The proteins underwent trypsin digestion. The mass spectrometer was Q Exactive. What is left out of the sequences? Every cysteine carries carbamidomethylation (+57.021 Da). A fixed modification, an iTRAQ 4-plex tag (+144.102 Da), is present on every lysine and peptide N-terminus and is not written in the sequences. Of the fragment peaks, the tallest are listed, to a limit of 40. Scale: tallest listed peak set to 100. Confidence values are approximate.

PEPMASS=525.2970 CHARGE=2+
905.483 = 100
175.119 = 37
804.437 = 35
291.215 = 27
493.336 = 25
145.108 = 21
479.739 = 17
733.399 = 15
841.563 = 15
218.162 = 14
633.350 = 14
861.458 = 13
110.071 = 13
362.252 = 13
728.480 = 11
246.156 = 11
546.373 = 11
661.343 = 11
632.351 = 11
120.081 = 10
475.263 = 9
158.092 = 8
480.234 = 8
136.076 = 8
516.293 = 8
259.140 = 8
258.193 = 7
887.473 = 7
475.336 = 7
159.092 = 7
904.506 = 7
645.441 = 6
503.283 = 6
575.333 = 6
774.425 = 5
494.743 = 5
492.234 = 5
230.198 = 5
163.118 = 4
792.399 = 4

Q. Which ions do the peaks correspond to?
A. y1 +R at 175.119 | y4 +WLT at 575.333 | y5 +G at 632.351 | y6 +T at 733.399 | y7 +A at 804.437 | b1 +T at 246.156 | b4 +ATG at 475.263 | b5 +W at 661.343 | b6 +L at 774.425 | y1-NH3 at 158.092 | y2-NH3 at 259.140 | a1 at 218.162 | a5 at 633.350 | p-H2O²⁺ at 516.293 | Imm-W at 159.092 | cleaved tag at 145.108

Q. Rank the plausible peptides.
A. TATGWLTR
Posterior probability: 0.99

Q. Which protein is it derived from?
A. SAYSvFN domain-containing protein 1 (Saysd1, Q8K190), residues 44 to 51.

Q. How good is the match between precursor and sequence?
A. The calculated m/z comes out at 525.2966, for an error of +0.7 ppm.